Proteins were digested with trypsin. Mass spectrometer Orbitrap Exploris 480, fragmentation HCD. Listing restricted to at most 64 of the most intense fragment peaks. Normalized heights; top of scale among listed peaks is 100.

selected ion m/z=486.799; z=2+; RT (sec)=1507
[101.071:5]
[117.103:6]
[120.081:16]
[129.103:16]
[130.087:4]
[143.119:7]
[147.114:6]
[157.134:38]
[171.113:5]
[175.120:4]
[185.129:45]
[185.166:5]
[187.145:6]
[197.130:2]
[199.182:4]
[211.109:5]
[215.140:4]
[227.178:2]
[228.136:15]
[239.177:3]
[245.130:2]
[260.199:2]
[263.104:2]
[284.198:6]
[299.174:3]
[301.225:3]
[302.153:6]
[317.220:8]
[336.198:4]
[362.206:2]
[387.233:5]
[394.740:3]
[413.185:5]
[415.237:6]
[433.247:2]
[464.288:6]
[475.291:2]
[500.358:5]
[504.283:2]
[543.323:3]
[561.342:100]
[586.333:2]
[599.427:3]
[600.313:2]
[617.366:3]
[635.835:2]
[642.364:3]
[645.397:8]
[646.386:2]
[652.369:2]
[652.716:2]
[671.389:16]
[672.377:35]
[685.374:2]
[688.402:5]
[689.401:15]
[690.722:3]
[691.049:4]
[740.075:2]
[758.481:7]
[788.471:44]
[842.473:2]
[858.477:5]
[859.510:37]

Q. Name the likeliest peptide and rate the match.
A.
- LAVQPFGLK (firm, 99%)

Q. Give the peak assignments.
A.
immonium Q 101.07
immonium F 120.08
y1-H2O 129.10
y1-NH3 130.09
int. AV-CO 143.12
y1 147.11
a2 157.13
int. AV 171.11
b2 185.13
int. VQ 228.14
int. PF 245.13
y2 260.20
b3 284.20
int. AVQ 299.17
int. PFG 302.15
y3 317.22
y7++ 394.74
int. PFGL 415.24
y4 464.29
y5 561.34
y6-NH3 672.38
y6 689.40
y7 788.47
y8 859.51
Probable co-eluting peptide: LTLGLIQSK (2+, m/z 486.81): b2 215.14, y3 362.21, y4 475.29, y6 645.40, y7 758.48